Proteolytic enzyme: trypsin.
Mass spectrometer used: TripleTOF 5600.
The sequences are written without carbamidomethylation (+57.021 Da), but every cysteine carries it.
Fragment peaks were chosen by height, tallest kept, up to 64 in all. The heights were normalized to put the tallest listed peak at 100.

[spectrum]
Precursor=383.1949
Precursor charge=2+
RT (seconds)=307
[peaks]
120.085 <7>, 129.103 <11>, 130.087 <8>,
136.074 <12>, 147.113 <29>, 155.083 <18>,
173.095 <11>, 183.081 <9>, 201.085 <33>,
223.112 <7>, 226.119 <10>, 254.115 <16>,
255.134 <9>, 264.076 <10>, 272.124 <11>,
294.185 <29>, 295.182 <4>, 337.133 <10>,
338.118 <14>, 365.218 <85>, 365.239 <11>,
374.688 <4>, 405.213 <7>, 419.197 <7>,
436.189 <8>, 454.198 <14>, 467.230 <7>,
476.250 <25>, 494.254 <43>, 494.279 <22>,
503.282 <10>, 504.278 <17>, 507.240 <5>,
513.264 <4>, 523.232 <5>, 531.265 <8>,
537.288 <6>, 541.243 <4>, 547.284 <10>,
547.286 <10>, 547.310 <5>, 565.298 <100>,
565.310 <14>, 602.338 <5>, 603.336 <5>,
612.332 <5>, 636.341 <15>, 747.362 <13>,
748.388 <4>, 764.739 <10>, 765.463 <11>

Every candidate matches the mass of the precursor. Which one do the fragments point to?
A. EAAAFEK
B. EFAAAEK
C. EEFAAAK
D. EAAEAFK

EAAEAFK, option D. Matched b and y ion counts: 6 for A, 3 for B, 2 for C and 8 for D.

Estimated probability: 99%
Assignments:
y1	147.113
y2	294.185
y3	365.218
y4	494.254
y5	565.298
y6	636.341
b2	201.085
b3	272.124
y1-H2O	129.103
y1-NH3	130.087
y4-H2O	476.250
y5-H2O	547.286
b3-H2O	254.115
b5-H2O	454.198
a2	173.095